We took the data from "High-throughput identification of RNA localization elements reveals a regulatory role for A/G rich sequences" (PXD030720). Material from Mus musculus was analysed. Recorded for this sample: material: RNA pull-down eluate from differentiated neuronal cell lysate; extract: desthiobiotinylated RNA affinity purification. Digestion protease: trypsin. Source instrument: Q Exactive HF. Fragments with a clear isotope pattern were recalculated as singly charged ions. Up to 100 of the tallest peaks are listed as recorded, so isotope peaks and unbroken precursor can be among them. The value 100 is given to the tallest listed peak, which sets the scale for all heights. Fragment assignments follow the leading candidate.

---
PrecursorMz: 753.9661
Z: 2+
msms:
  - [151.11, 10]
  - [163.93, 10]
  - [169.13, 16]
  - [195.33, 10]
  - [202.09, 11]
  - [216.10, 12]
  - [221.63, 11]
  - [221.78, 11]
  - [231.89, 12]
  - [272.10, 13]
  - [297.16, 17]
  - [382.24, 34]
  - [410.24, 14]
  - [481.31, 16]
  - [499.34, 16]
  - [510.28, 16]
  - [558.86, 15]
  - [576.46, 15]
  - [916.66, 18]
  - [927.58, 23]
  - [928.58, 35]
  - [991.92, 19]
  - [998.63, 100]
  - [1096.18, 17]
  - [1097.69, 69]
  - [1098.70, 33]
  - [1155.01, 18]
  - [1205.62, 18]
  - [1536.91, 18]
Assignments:
927.58,y9
998.63,y10 +A
1097.69,y11 +V
297.16,b4
410.24,b5 +L
382.24,a5
What it could be:
  GPAALVAPASVITIVK [90%]
Elemental formula: C70H123N17O19
Share of listed intensity explained: 41%
Cleavages seen: 4 of 15
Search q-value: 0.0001
Precursor neutral mass: 1505.918 Da
Residues the ladder does not order: G1-A4, P8-K16